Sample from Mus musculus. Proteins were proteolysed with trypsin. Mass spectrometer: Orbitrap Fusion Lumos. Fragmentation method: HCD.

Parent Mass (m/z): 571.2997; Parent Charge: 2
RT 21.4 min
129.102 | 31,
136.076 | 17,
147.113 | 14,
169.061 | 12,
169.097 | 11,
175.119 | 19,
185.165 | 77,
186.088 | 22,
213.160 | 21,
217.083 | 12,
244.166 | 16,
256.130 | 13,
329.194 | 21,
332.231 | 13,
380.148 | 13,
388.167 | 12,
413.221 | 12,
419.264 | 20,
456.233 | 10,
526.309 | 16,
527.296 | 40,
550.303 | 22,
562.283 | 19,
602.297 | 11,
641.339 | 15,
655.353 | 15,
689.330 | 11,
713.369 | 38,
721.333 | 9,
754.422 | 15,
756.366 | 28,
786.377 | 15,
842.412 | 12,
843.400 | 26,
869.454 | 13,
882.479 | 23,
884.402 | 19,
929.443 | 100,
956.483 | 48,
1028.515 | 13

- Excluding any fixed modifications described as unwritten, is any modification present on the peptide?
  Yes; carbamidomethylation on K8.

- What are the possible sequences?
  - LVSEYMSK[Carbamidomethyl]K: 0.90

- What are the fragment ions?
  929.44: y7, 185.17: a2, 713.37: y5, 129.10: y1-H2O, 550.30: y4, 213.16: b2, 419.26: y3, 136.08: Y immonium, 147.11: y1, 380.15: internal-SEY, 332.23: y2, 1028.52: y8, 842.41: y6

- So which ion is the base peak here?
  You are looking at y7 at m/z 929.443, which corresponds to the last 7 residues (SEYMSKK), charge 1+.

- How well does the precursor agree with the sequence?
  That is an error of 0.0 ppm, since the calculated m/z is 571.2997.

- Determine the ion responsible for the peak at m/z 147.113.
  Ion: y1. m/z: 147.113. Corresponds to the last residue (K), charge 1+.